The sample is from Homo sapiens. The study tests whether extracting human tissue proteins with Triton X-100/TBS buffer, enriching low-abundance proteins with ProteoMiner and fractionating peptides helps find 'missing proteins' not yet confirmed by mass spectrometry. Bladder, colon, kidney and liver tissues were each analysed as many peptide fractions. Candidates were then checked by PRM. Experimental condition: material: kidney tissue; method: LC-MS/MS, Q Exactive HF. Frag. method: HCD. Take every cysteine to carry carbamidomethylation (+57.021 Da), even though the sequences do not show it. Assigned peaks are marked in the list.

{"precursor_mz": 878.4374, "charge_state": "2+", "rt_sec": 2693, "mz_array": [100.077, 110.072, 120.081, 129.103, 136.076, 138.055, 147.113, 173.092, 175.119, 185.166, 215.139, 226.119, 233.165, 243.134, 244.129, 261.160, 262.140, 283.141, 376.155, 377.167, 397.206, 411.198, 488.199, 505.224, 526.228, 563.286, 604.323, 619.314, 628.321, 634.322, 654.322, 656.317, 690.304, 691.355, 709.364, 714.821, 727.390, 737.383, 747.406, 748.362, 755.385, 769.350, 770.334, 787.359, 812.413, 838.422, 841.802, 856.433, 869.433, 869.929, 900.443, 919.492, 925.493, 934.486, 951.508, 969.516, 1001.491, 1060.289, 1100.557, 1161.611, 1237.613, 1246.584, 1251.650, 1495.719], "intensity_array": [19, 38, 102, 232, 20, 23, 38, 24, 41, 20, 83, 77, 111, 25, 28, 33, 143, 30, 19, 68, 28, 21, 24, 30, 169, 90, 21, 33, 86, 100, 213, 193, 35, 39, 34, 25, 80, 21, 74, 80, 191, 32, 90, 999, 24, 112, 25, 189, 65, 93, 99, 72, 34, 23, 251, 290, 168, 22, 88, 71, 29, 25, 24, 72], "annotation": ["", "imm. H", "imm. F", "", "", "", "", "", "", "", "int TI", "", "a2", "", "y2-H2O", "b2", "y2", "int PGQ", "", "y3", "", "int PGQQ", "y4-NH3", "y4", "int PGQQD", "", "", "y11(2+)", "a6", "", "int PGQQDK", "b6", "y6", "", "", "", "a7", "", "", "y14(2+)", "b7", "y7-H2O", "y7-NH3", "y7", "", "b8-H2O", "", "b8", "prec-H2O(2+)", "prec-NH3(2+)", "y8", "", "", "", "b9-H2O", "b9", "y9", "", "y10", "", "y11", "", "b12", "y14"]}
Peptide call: FLSNGHVTIPGQQDKD
Estimated probability: 99%
Close rivals: n/a
Monoisotopic mass: 1754.8588 Da
Error: +0.8 ppm
Intensity explained: 78%
Backbone bonds with an ion: 10 of 15
Protein: Myosin-9 (MYH9, P35579)
Position in protein: 302-317
Protein's organism: Homo sapiens
Measured neutral mass: 1754.860 Da
Order not shown by the fragments: F1-L2, S3-G5, G11-Q12, K15-D16